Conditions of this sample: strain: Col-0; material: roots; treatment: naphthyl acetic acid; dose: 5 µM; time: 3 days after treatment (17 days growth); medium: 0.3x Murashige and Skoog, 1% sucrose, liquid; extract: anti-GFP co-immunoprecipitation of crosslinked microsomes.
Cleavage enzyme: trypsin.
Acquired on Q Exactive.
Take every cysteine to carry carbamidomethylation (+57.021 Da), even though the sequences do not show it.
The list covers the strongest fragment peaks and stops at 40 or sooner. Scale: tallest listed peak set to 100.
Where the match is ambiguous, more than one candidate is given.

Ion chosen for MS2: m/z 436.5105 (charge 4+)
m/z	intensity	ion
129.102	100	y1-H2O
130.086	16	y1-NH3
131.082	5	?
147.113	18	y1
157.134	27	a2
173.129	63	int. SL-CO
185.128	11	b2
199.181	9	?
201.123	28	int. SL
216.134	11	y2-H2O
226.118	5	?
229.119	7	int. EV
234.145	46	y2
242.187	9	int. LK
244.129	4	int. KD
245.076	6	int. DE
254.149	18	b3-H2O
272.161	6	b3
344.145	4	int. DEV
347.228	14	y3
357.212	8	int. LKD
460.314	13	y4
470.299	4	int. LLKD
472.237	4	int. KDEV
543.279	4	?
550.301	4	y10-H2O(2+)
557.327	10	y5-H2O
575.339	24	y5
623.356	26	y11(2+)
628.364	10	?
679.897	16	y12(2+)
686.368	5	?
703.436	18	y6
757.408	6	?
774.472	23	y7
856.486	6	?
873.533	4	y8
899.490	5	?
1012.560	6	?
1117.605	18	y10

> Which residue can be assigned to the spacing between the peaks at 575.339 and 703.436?
The gap amounts to 128.097; the matching residue is lysine (K) at residue mass 128.095.

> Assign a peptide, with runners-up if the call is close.
#1 LASLLKDEVAKDLLSK, probability 99%

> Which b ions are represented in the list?
b2 and b3.

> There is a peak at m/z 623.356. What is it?
The peak at m/z 623.356 comes from y11(2+), that is, the last 11 residues (KDEVAKDLLSK), charge 2+.

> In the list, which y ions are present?
y1, y2, y3, y4, y5, y6, y7, y8, y10, y11 and y12.